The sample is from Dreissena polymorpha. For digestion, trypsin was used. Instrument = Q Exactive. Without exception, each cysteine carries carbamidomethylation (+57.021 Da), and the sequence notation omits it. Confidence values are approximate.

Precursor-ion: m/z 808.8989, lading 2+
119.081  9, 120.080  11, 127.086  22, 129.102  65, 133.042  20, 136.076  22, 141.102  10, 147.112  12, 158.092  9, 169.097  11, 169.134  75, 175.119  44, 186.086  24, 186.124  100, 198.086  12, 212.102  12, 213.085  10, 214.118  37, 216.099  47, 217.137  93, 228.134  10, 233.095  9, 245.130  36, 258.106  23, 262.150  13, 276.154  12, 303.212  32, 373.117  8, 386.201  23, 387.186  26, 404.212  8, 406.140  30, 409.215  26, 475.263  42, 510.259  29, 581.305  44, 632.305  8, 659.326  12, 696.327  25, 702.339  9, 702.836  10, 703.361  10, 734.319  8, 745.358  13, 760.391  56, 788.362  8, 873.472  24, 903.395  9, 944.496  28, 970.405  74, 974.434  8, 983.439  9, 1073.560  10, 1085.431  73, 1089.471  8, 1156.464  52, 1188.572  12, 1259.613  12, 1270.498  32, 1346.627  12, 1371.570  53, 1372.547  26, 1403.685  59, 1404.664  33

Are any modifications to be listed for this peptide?
No modification to report.

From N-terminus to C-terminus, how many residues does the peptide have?
16 amino acid residues.

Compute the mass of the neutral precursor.
Using (m/z − 1.00728) × 2, the mass is 1615.783 Da.

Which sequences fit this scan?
{"NVGSADEALGLDGDRK": "99%"}

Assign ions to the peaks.
186.124 is a2 | 129.102 is y1-H2O | 1403.685 is y14 | 760.391 is y7 | 216.099 is internal GSA | 475.263 is y4 | 214.118 is b2 | 303.212 is y2 | 873.472 is y8 | 1259.613 is y12 | 1188.572 is y11 | 147.112 is y1 | 198.086 is internal GSA-H2O | 1073.560 is y10 | 703.361 is y6 | 702.836 is y14++ isotope | 702.339 is y14++